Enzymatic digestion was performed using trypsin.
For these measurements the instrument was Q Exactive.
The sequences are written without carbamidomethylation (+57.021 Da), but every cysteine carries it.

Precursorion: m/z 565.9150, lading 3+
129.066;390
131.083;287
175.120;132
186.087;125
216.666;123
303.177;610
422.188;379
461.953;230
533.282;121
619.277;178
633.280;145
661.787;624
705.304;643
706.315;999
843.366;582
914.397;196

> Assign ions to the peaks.
y(1) 175.120, y(3) 303.177, y(8) 706.315, y(9) 843.366, y(9)++ 422.188, y(10) 914.397, y(13)++ 633.280, y(14)++ 661.787, y(15)++ 705.304, b(2) 129.066, b(3) 186.087, b(8) 619.277

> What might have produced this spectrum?
AGGTSGSTYAHSGGSDGAR
Confidence in the match: confident, 99%

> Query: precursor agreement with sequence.
Theoretical m/z = 565.9154, thus error = -0.8 ppm.

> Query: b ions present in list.
b2, b3 and b8.

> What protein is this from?
Thiolase (FRAAL3404, Q0RKB0), residues 96 to 114.

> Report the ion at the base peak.
m/z 706.315 corresponds to y(8), i.e. the last 8 residues (SGGSDGAR), charge 1+.